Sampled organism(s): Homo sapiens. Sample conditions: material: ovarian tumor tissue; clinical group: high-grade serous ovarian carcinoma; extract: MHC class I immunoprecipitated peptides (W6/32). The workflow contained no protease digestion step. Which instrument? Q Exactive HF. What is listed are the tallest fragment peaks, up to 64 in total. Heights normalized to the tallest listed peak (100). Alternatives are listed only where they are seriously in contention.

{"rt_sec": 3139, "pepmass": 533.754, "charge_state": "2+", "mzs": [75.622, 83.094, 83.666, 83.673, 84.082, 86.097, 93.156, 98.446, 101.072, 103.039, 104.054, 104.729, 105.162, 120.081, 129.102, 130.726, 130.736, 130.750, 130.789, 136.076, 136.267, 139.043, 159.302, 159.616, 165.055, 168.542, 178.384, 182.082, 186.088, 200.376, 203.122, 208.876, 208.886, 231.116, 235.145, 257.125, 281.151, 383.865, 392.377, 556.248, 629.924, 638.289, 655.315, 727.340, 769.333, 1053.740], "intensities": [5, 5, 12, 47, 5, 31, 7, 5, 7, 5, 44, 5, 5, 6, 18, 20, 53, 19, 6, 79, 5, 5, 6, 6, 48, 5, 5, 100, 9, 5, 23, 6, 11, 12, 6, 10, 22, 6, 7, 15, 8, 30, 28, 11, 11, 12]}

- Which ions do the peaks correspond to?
  182.082 = y1 +Y; 281.151 = y2 +V; 186.088 = b2 +GQ; 556.248 = b5 +QQN; 655.315 = b6 +V; 638.289 = b6-NH3; 769.333 = b7-NH3; 203.122 = int VM-CO; 231.116 = int VM; 257.125 = int QQ; 101.072 = immonium Q; 104.054 = immonium M; 136.076 = immonium Y

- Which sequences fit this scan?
  GQQQNVMVY
Confidence: very strong
Competing matches: none found

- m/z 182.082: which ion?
  It is y1 at m/z 182.082: the last residue (Y), charge 1+.

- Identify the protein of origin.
  Nuclear transcription factor Y subunit beta (NFYB, P25208), residues 183 to 191.